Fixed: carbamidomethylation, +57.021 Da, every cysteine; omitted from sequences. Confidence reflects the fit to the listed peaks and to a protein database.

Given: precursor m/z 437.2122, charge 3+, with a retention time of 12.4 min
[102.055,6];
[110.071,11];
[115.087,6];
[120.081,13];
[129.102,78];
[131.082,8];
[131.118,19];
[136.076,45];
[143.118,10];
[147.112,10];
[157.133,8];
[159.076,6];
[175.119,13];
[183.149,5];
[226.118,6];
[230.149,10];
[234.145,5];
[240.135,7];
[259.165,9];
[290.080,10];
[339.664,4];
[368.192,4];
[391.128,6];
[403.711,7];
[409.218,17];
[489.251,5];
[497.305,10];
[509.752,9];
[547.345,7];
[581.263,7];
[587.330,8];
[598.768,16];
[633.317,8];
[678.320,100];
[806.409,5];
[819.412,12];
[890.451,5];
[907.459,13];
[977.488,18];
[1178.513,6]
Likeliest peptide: LCETKPGDSFR (99%)
PTMs: only the fixed ones
Chemical formula: C55H88N16O19S
Monoisotopic mass: 1308.6132 Da
Error: +1.2 ppm
Explained intensity: 40%
Bonds covered: 7 of 10
Source protein: Heterokaryon incompatibility domain-containing protein (SMACR_04711, A0A8S8ZQJ4)
Organism: Sordaria macrospora
Measured neutral mass: 1308.615 Da
Residues the ladder does not order: C2-E3, G7-D8, S9-F10
Labelled peaks: y1 at 175.12, y3 at 409.22, y5 at 581.26, y6 at 678.32, y6 2+ at 339.66, y7 at 806.41, y7 2+ at 403.71, y8 at 907.46, y10 2+ at 598.77, y9-H2O 2+ at 509.75, y10-H2O at 1178.51, internal-CET at 391.13, Imm-E at 102.06, Imm-F at 120.08

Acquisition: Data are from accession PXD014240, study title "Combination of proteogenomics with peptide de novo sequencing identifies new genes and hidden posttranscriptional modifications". Species sampled: Sordaria macrospora. The sample: strain: R19027 (wild type); genotype: wild type; genome: PRJNA391581; material: mycelium; time: 7 days; medium: BMM liquid medium; method: trypsin digestion, pH 8. Enzyme: trypsin.